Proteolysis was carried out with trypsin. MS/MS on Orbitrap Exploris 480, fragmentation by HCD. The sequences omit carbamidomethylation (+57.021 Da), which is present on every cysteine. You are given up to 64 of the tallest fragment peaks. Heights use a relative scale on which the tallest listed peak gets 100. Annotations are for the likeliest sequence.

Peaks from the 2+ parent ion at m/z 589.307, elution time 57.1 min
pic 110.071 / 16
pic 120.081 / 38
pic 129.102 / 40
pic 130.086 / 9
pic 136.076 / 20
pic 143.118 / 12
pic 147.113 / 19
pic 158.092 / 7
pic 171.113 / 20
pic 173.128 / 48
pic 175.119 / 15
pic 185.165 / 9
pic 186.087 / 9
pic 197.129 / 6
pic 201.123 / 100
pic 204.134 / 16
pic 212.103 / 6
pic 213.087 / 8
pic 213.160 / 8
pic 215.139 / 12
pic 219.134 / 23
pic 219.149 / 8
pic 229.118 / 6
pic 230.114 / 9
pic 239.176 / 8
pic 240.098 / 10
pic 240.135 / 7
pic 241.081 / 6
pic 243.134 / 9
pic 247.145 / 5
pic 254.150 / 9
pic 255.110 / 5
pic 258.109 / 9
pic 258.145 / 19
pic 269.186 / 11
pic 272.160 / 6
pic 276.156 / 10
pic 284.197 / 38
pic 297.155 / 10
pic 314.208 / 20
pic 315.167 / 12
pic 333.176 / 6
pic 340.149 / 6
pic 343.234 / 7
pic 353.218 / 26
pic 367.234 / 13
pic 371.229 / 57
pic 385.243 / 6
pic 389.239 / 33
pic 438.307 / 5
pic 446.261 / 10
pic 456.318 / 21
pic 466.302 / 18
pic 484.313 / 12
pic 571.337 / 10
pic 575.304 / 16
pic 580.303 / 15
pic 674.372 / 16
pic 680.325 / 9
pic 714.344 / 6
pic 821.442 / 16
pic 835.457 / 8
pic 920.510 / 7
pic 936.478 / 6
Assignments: Imm-F = 120.081, y1-H2O = 129.102, y1-NH3 = 130.086, y1 = 147.113, y2 = 204.134, a2 = 230.114, b2-H2O = 240.098, b2-NH3 = 241.081, b2 = 258.109, y3-H2O = 315.167, y3 = 333.176, b3-NH3 = 340.149, y4 = 446.261, y5 = 575.304, parent-H2O++ = 580.303, y6 = 674.372, b6-H2O = 714.344, y7 = 821.442, y8 = 920.510
Likeliest peptide: QEVFVELEGK
ID confidence: almost certain, 99%
Modifications: none | Molecular formula: C53H84N12O18 | Monoisotopic mass: 1176.6027 Da | Share of listed intensity explained: 27% | Bond coverage: 8 of 9 | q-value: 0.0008